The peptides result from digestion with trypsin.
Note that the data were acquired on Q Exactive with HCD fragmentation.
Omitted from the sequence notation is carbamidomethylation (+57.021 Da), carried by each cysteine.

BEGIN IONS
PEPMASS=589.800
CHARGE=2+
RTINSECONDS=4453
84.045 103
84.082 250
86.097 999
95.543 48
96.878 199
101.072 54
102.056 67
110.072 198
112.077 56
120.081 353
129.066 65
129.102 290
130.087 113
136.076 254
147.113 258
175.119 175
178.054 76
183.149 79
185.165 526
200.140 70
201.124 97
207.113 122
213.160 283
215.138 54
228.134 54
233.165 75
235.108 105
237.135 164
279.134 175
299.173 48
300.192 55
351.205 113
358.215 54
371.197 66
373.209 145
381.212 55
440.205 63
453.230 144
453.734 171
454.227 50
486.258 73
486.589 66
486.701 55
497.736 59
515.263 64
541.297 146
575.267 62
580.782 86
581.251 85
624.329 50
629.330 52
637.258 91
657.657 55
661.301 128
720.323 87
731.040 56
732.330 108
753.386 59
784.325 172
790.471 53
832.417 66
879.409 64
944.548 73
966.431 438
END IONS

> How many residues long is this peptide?
It contains 10 residues.

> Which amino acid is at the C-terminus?
Residue: lysine (K).

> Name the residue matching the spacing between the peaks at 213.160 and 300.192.
A gap of 87.032 fits serine (S), residue mass 87.032.

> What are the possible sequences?
VLSFACQPEK, 0.99

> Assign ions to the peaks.
Imm-E-H2O 84.045 | Imm-K-NH3 84.082 | Imm-L/I 86.097 | Imm-Q 101.072 | Imm-E 102.056 | Imm-F 120.081 | y1-H2O 129.102 | y1-NH3 130.087 | y1 147.113 | a2 185.165 | int(LS) 201.124 | int(SF-CO) 207.113 | b2 213.160 | int(SF) 235.108 | b3 300.192 | y3 373.209 | y7++ 440.205 | precursor-H2O++ 580.782 | y5 661.301 | y6 732.330 | y7 879.409 | y8 966.431

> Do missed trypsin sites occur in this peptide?
No site was missed.

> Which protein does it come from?
Nucleolar complex protein 2 (NOC2, P39744), residues 451 to 460.